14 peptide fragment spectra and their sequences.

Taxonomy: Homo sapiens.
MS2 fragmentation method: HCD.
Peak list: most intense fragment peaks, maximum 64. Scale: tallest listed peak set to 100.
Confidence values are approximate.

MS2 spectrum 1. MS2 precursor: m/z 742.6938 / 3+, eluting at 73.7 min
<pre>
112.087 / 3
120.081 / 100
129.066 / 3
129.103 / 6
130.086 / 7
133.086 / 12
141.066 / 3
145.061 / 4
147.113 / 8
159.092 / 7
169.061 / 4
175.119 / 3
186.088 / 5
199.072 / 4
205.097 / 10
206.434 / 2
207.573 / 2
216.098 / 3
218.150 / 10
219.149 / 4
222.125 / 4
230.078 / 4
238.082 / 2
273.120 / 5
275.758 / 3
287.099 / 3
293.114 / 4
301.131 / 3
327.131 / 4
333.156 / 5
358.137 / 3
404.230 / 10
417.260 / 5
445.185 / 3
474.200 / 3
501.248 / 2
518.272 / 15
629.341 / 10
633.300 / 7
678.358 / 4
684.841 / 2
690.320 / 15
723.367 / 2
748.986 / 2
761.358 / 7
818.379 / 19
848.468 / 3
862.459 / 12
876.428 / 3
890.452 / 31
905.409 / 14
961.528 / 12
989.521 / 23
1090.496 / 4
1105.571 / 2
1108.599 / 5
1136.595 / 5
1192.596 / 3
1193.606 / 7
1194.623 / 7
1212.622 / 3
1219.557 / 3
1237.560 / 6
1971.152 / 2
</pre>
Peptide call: IFRPDNFVFGQSGAGN[Deamidated]NWAK
Est. probability: 95%
Peak identities: 112.09 immonium R-17 | 120.08 immonium F | 129.07 int GA | 129.10 y1-18 | 130.09 y1-17 | 145.06 int SG | 147.11 y1 | 159.09 immonium W | 186.09 int GQ | 205.10 int FG | 216.10 int QS | 218.15 y2 | 230.08 int DN | 273.12 int GQS | 287.10 int GN[Deamidated]N | 301.13 int NW | 327.13 int PDN | 333.16 int FGQ | 358.14 int AGN[Deamidated]N | 404.23 y3 | 417.26 b3 | 474.20 int PDNF | 501.25 y4-17 | 518.27 y4 | 629.34 b5 | 633.30 y5 | 690.32 y6 | 761.36 y7 | 818.38 y8 | 862.46 a7 | 890.45 b7 | 905.41 y9 | 961.53 a8 | 989.52 b8 | 1090.50 y11 | 1108.60 a9 | 1136.60 b9 | 1193.61 b10 | 1219.56 y12-18 | 1237.56 y12

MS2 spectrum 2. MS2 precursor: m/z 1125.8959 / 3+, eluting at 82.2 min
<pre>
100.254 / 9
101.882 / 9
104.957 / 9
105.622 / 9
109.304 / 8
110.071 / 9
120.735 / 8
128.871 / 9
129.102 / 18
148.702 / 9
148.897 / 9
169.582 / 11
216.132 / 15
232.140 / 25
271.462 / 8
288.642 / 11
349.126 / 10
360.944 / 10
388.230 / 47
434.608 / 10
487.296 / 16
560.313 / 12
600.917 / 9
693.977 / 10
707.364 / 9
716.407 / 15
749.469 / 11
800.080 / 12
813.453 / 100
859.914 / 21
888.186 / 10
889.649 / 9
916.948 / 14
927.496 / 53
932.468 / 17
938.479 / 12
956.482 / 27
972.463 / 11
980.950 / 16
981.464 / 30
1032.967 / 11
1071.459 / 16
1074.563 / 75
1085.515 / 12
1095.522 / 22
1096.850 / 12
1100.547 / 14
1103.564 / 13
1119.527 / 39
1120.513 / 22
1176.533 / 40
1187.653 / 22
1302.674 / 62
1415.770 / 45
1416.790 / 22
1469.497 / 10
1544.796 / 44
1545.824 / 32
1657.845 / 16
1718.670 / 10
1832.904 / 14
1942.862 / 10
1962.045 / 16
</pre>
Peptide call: SKPQDLTDAYGPPSNFLEIDIFNPQTVGVGR
Est. probability: 99%
Peak identities: 216.13 b2 | 232.14 y2 | 388.23 y4 | 487.30 y5 | 716.41 y7 | 813.45 y8 | 859.91 b16^2 | 927.50 y9 | 956.48 b9 | 972.46 b18-17^2 | 980.95 b18^2 | 1074.56 y10 | 1119.53 b10 | 1176.53 b11 | 1187.65 y11 | 1302.67 y12 | 1415.77 y13 | 1544.80 y14

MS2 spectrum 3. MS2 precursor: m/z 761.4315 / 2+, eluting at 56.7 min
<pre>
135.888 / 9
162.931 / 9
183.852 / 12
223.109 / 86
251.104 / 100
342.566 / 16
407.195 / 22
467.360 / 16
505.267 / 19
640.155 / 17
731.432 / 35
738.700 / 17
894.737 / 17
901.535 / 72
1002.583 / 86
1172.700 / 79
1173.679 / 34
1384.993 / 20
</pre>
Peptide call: SYVGITGILLQETK
Est. probability: 99%
Peak identities: 223.11 a2 | 251.10 b2 | 407.20 b4 | 505.27 y4 | 731.43 y6 | 901.54 y8 | 1002.58 y9 | 1172.70 y11

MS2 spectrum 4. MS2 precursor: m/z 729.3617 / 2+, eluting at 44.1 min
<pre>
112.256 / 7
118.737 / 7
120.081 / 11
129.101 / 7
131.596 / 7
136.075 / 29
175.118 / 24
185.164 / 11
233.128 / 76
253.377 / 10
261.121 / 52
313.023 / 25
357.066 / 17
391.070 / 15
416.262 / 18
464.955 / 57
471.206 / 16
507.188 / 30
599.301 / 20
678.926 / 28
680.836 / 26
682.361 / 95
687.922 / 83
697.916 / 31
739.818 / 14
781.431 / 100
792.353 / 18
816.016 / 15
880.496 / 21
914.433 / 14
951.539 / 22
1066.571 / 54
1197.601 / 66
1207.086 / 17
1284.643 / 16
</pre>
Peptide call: PYMDAVVHEIQR
Est. probability: 99%
Peak identities: 136.08 immonium Y | 175.12 y1 | 233.13 a2 | 261.12 b2 | 416.26 y3 | 507.19 b4 | 599.30 y10^2 | 680.84 y11^2 | 682.36 y5 | 781.43 y6 | 880.50 y7 | 951.54 y8 | 1066.57 y9 | 1197.60 y10

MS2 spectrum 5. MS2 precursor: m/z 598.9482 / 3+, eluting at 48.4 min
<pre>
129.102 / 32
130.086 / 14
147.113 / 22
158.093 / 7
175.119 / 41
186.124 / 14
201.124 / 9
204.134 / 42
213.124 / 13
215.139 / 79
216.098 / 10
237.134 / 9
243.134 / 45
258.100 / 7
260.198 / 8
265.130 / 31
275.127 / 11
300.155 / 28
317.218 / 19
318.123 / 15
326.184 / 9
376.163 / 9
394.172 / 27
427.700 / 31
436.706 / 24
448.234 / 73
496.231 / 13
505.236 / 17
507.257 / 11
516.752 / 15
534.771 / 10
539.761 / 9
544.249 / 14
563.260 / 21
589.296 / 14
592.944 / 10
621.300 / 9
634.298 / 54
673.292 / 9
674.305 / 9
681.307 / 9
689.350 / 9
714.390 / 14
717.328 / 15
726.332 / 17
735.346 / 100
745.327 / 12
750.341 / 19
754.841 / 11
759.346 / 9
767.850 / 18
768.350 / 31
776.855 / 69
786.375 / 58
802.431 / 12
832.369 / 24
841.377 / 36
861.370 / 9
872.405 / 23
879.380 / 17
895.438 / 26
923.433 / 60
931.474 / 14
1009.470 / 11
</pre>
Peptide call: LETNGRDHHTADLC[Carbamidomethyl]R
Est. probability: 99%
Peak identities: 158.09 y1-17 | 175.12 y1 | 215.14 a2 | 216.10 int TN | 243.13 b2 | 275.13 int HH | 300.16 int ADL | 318.12 y2-17 | 427.70 y7-18^2 | 436.71 y7^2 | 448.23 y3 | 496.23 y8-18^2 | 505.24 y8^2 | 563.26 y4 | 592.94 precursor-18^3 | 634.30 y5 | 674.31 b12^2 | 717.33 y6-18 | 726.33 y12^2 | 735.35 y6 | 767.85 y13-18^2 | 768.35 y13-18^2 iso1 | 776.86 y13^2 | 786.38 b7 | 832.37 y14-18^2 | 841.38 y14^2 | 872.41 y7 | 895.44 a8 | 923.43 b8 | 1009.47 y8

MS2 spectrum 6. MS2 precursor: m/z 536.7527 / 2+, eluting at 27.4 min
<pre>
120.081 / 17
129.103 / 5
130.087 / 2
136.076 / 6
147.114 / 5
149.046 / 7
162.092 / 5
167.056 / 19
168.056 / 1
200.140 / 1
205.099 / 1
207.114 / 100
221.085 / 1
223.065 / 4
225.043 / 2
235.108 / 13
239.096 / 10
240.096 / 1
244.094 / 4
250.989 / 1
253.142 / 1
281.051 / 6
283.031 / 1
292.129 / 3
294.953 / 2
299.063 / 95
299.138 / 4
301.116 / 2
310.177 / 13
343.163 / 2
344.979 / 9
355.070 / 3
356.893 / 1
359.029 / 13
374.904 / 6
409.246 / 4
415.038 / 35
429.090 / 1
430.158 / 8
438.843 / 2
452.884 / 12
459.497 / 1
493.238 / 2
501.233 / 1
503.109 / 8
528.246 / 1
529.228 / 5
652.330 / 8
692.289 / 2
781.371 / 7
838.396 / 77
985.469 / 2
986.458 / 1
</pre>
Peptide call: SFGENEVYK
Est. probability: 99%
Peak identities: 120.08 immonium F | 129.10 y1-18 | 130.09 y1-17 | 136.08 immonium Y | 147.11 y1 | 205.10 int FG | 207.11 a2 | 235.11 b2 | 244.09 int EN | 292.13 b3 | 301.12 int GEN | 310.18 y2 | 343.16 int NEV | 409.25 y3 | 430.16 int GENE | 493.24 y8^2 | 528.25 precursor-17^2 | 652.33 y5 | 781.37 y6 | 838.40 y7 | 985.47 y8

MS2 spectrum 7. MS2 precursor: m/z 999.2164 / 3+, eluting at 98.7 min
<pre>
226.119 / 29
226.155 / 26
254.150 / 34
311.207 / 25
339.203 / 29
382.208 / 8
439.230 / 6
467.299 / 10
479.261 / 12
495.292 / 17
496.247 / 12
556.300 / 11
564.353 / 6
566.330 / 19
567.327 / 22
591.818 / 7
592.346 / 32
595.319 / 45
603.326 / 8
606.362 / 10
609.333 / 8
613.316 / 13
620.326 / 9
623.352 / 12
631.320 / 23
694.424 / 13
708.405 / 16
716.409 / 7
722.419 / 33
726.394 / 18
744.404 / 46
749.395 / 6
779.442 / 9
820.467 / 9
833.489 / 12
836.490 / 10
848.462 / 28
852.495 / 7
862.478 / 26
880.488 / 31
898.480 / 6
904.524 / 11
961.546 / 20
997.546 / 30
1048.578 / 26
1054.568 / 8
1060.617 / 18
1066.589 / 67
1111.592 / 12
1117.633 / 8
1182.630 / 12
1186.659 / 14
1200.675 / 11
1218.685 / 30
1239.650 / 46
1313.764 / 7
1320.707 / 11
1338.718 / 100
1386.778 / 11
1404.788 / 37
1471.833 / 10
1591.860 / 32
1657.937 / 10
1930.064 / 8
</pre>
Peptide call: FGAGAAGVLPGVGGAGVPGVPGAIPGIGGIAGVGTPA
Est. probability: 90%
Peak identities: 226.12 int PGA | 254.15 int PGV | 339.20 int PGAI | 382.21 int PGIGG | 439.23 int PGVGGA | 479.26 int PGVPGA | 495.29 int PGIGGI | 603.33 a8 | 613.32 b8-18 | 631.32 b8 | 716.41 a9 | 726.39 b9-18 | 744.40 b9 | 898.48 b11 | 997.55 b12 | 1048.58 y13-18 | 1054.57 b13 | 1066.59 y13 | 1111.59 b14 | 1182.63 b15 | 1239.65 b16 | 1320.71 b17-18 | 1338.72 b17 | 1386.78 y17-18 | 1404.79 y17 | 1591.86 b20 | 1657.94 y20 | 1930.06 b24

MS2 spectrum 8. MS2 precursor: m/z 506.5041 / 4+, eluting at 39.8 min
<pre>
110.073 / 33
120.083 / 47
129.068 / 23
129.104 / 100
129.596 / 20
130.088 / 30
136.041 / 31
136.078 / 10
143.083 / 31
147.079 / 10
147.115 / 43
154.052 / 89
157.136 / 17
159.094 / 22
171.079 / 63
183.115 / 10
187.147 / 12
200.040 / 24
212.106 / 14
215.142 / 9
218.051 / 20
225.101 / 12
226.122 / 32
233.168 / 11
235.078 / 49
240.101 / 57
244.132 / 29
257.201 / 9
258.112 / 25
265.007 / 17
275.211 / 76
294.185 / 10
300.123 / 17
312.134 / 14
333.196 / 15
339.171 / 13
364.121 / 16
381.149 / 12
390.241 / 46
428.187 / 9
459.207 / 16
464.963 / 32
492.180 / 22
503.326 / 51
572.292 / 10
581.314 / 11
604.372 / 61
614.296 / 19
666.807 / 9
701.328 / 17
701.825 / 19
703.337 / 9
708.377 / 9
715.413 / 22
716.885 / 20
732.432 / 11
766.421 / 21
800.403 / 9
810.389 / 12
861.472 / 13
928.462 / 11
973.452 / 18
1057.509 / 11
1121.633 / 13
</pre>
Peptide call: SM[Oxidation]EQVSSHFLEQTLDKK
Est. probability: 99%
Peak identities: 110.07 immonium H | 120.08 immonium F | 129.10 y1-18 | 129.60 y2-17^2 | 130.09 y1-17 | 147.12 y1 | 171.08 b2-64 | 235.08 b2 | 257.20 y2-18 | 275.21 y2 | 300.12 b3-64 | 312.13 int SSH | 364.12 b3 | 390.24 y3 | 459.21 int SSHF | 492.18 b4 | 503.33 y4 | 604.37 y5 | 708.38 y12-17^2 | 715.41 y6-17 | 716.89 y12^2 | 732.43 y6 | 766.42 y13^2 | 861.47 y7 | 1121.63 y9

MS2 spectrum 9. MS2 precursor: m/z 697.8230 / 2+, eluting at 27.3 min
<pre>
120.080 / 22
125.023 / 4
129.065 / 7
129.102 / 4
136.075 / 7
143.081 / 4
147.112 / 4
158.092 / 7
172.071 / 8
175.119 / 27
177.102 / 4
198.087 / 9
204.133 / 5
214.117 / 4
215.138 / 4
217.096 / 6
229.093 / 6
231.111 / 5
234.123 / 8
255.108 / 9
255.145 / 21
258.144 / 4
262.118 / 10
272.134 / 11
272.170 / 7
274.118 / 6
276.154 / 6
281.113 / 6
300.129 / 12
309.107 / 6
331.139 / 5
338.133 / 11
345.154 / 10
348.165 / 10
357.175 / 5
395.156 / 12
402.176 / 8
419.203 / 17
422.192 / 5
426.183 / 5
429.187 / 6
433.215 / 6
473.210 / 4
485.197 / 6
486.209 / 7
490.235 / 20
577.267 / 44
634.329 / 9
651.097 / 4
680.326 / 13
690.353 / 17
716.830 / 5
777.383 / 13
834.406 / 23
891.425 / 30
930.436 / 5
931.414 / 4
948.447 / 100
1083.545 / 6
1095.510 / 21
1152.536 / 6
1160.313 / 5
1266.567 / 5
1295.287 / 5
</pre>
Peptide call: AGGGGFGGGSLSGGGGSR
Est. probability: 99%
Peak identities: 120.08 immonium F | 129.07 b2 | 158.09 a3 | 172.07 int GGG | 175.12 y1 | 229.09 int GGGG | 258.14 int GSL | 262.12 int GGF | 272.13 a5 | 300.13 b5 | 429.19 b6-18 | 433.22 y5 | 473.21 y6-17 | 486.21 b7-18 | 490.24 y6 | 577.27 y7 | 690.35 y8 | 777.38 y9 | 834.41 y10 | 891.43 y11 | 930.44 y12-18 | 931.41 y12-17 | 948.45 y12 | 1095.51 y13 | 1152.54 y14

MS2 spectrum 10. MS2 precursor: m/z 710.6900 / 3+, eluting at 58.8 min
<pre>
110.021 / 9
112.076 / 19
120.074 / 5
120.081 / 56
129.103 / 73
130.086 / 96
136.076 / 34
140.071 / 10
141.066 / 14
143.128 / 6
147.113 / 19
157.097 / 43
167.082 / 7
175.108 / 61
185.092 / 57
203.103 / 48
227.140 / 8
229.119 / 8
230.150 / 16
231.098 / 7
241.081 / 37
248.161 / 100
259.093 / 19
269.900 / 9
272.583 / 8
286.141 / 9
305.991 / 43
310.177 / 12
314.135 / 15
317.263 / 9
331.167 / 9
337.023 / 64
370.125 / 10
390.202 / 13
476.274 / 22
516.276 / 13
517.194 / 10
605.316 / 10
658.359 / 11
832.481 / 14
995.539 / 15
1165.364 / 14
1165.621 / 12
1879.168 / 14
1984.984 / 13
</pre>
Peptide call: TTEEEFVEGIYKVEIDTK
Est. probability: 90%
Peak identities: 120.08 immonium F | 129.10 y1-18 | 130.09 y1-17 | 136.08 immonium Y | 147.11 y1 | 175.11 a2 | 185.09 b2-18 | 203.10 b2 | 229.12 int VE | 230.15 y2-18 | 231.10 int TE | 241.08 int EE-18 | 248.16 y2 | 259.09 int EE | 286.14 int VEG | 314.14 b3-18 | 476.27 y4 | 605.32 y5 | 832.48 y7 | 995.54 y8

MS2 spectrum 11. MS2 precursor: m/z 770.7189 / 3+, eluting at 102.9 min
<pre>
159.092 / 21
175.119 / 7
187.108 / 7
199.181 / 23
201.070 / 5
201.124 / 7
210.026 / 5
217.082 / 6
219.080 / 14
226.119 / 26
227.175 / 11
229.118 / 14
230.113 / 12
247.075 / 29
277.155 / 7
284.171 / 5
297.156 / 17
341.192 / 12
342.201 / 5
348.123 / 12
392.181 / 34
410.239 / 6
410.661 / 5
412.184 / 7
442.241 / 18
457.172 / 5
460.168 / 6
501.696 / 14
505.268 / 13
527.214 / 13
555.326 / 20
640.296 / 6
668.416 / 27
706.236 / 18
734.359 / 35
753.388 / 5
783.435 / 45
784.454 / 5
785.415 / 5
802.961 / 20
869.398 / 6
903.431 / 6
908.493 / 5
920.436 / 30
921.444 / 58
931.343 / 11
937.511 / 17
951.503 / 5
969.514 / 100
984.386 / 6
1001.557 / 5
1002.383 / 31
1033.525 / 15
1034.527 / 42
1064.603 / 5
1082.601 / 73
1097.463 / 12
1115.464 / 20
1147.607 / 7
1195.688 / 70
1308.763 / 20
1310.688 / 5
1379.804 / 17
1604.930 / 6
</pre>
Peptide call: MDTQDDPQAIIIWDILTGHK
Est. probability: 99%
Peak identities: 159.09 immonium W | 199.18 int II-28 | 201.12 int DI-28 | 217.08 int DT | 219.08 a2 | 226.12 int PQ | 227.18 int II | 229.12 int DI | 230.11 int TQ | 247.08 b2 | 284.17 y2 | 297.16 int PQA | 341.19 y3 | 342.20 int DIL | 348.12 b3 | 410.24 int PQAI | 412.18 int DPQA | 442.24 y4 | 460.17 int DTQD | 555.33 y5 | 668.42 y6 | 706.24 b6 | 783.44 y7 | 802.96 y14^2 | 931.34 b8 | 951.50 y8-18 | 969.51 y8 | 1002.38 b9 | 1064.60 y9-18 | 1082.60 y9 | 1097.46 b10-18 | 1115.46 b10 | 1195.69 y10 | 1308.76 y11 | 1379.80 y12 | 1604.93 y14

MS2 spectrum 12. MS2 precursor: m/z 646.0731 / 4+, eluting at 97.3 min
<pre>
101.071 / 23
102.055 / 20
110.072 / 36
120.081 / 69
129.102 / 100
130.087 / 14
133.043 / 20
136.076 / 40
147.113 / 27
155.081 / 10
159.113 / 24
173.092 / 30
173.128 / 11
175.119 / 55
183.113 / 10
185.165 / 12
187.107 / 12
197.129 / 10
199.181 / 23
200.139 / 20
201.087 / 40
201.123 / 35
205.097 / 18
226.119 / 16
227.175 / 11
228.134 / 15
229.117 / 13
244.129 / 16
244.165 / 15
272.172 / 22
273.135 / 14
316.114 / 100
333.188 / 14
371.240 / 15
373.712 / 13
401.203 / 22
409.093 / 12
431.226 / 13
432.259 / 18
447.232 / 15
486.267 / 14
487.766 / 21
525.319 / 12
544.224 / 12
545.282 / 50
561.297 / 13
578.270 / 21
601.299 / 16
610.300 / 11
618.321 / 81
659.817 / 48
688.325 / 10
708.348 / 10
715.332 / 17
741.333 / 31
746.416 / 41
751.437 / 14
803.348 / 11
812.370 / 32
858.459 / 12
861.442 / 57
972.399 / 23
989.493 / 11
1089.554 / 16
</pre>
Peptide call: YM[Oxidation]KARPFPDGLAEDIDKGEVSAR
Est. probability: 90%
Peak identities: 102.06 immonium E | 120.08 immonium F | 136.08 immonium Y | 175.12 y1 | 316.11 int AED | 333.19 y3 | 373.71 y7^2 | 431.23 y8^2 | 432.26 y4 | 487.77 y9^2 | 545.28 y10^2 | 561.30 y5 | 601.30 y6-17 | 618.32 y6 | 746.42 y7 | 861.44 y8 | 1089.55 y10

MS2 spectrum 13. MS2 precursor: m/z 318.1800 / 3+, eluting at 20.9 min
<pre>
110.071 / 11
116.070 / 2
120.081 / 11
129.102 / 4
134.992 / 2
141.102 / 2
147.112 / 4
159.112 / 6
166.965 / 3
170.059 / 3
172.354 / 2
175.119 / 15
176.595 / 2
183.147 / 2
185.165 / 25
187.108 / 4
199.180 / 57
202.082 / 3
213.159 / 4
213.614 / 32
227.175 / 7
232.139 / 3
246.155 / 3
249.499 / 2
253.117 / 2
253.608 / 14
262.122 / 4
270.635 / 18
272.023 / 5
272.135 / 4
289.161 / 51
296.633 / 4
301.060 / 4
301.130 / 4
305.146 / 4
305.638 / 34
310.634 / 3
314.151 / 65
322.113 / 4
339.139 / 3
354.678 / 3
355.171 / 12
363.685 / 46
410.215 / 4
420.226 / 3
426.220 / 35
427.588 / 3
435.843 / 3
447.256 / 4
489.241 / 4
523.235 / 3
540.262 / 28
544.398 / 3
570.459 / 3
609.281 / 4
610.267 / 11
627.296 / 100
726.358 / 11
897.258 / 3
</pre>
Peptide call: IIVSNHGGR
Est. probability: 90%
Peak identities: 110.07 immonium H | 159.11 int VS-28 | 175.12 y1 | 185.17 int IV-28 | 187.11 int VS | 199.18 a2 | 202.08 int SN | 213.16 int IV | 213.61 y4^2 | 227.18 b2 | 232.14 y2 | 262.12 y5-17^2 | 270.64 y5^2 | 272.14 y3-17 | 289.16 y3 | 305.15 y6-18^2 | 305.64 y6-17^2 | 314.15 y6^2 | 339.14 int SNH | 354.68 y7-18^2 | 355.17 y7-17^2 | 363.69 y7^2 | 420.23 y8^2 | 426.22 y4 | 523.24 y5-17 | 540.26 y5 | 609.28 y6-18 | 610.27 y6-17 | 627.30 y6 | 726.36 y7

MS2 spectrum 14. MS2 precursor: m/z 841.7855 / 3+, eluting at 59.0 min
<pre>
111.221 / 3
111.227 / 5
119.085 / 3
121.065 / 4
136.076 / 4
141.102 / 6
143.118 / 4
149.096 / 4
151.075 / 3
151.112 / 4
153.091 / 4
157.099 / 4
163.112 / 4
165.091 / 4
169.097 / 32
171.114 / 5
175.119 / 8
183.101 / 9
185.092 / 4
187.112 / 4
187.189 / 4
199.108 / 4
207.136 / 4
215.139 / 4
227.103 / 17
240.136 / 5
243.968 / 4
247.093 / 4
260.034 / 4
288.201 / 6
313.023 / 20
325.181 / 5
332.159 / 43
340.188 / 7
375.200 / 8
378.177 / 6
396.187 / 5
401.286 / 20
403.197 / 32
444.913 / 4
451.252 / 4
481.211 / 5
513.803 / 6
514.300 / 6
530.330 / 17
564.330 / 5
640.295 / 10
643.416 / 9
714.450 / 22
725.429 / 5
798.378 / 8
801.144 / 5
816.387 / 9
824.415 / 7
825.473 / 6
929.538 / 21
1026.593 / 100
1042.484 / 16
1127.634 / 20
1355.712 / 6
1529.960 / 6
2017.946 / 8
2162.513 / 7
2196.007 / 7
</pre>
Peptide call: PAYAPGTGTPEIAGLTPSQALEIIR
Est. probability: 99%
Peak identities: 136.08 immonium Y | 141.10 a2 | 143.12 int GL-28 | 169.10 b2 | 171.11 int GL | 175.12 y1 | 185.09 int PS | 199.11 int TP | 215.14 int LT | 227.10 int PE | 288.20 y2 | 332.16 b3 | 340.19 int PEI | 375.20 a4 | 401.29 y3 | 403.20 b4 | 513.80 y9^2 | 514.30 y9^2 iso1 | 530.33 y4 | 564.33 y10^2 | 643.42 y5 | 714.45 y6 | 798.38 b9-18 | 816.39 b9 | 825.47 y7-17 | 929.54 y8 | 1026.59 y9 | 1042.48 b11 | 1127.63 y10